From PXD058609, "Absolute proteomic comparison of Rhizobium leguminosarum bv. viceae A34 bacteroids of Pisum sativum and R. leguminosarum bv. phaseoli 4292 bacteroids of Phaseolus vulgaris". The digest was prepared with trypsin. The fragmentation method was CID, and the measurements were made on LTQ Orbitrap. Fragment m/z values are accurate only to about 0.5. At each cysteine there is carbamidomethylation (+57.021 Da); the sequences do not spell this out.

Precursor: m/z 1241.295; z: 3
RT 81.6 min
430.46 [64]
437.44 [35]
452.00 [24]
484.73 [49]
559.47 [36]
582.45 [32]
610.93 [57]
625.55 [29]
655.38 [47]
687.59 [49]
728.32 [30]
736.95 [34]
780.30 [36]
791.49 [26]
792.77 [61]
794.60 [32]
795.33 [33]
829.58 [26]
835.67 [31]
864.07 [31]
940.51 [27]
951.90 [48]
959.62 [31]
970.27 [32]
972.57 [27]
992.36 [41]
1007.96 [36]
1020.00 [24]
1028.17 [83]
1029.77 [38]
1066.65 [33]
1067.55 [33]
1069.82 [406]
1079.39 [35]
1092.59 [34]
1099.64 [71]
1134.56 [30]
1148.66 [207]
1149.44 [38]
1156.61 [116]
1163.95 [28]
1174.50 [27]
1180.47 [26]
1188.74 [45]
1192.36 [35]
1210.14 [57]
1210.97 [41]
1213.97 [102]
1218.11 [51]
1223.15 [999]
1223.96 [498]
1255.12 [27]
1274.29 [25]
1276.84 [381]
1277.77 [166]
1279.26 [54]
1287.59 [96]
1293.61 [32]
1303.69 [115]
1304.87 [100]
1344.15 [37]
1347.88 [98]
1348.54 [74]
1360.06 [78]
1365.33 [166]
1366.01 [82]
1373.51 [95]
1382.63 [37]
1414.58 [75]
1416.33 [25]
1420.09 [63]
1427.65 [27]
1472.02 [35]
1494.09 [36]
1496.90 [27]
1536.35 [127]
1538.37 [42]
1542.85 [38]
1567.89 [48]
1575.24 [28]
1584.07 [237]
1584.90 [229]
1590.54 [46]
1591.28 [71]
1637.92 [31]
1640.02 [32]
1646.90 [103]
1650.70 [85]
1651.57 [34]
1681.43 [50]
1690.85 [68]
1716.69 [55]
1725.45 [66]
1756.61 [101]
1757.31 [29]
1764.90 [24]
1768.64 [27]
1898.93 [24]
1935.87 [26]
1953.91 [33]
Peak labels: [(1223.15, "y24^2"), (1069.82, "y21^2"), (1148.66, "b11"), (1365.33, "y26^2"), (1536.35, "y29^2"), (1156.61, "y12"), (1303.69, "y13"), (1646.90, "b32^2"), (1213.97, "y24-H2O^2"), (1756.61, "y34^2"), (1304.87, "y13 M+1"), (1347.88, "b26^2"), (1287.59, "y25^2"), (1650.70, "y16"), (1099.64, "y11"), (1210.14, "b23^2"), (780.30, "b8"), (1651.57, "y16 M+1"), (1953.91, "y19"), (1174.50, "y23^2"), (829.58, "y8")]
Shortlist: {"IPAGALQEIVRQ(+0.98)PPLPSGMDTMDFGAAQEQAASAPR": "60%", "IPAGALQEIVRQPPLPSGMDTMDFGAAQEQAASAPR selected as M+1": "30%"}
Deamidation and a 13C precursor both add about 1 Da.
Source protein: Tyrosinase (GGE66_006743, A0A7W7E3W6) | Organism: Rhizobium leguminosarum | Measured neutral mass: 3720.863 Da